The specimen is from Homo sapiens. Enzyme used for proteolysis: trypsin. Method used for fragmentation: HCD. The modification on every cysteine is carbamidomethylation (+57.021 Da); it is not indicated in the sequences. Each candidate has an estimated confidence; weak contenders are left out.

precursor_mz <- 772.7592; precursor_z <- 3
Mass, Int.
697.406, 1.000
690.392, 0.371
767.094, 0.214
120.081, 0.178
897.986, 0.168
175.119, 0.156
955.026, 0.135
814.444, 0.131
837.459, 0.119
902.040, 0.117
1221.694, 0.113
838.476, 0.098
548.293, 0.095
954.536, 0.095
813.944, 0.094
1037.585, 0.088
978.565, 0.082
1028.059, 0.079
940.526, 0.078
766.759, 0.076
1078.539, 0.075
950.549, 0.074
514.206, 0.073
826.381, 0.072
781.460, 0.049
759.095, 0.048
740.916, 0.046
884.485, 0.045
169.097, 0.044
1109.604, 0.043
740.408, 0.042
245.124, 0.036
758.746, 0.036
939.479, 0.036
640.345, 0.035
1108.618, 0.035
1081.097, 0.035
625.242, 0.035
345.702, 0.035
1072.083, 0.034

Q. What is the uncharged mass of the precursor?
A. That works out to 2315.256 Da: (m/z − 1.00728) × 3.

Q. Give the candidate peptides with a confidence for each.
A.
1. [Gln->pyro-Glu]-QDMRQLALRLASLFPALFSR | secure, 99%

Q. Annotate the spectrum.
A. F immonium 120.081 | int(PA) 169.097 | y1 175.119 | y2-NH3 245.124 | y6++ 345.702 | b4 514.206 | b9++ 548.293 | b5-NH3 625.242 | b11++ 640.345 | y6 690.392 | y18+++ 697.406 | b13++ 740.408 | b13++ 13C 740.916 | prec-H2O+++ 766.759 | prec-NH3+++ 767.094 | y14++ 781.460 | b14++ 813.944 | b14++ 13C 814.444 | b7 826.381 | y7 837.459 | b16++ 897.986 | y16++ 902.040 | b8 939.479 | y8 950.549 | b17++ 954.536 | b18++ 1028.059 | y9 1037.585 | b9-NH3 1078.539 | y10 1108.618 | y11 1221.694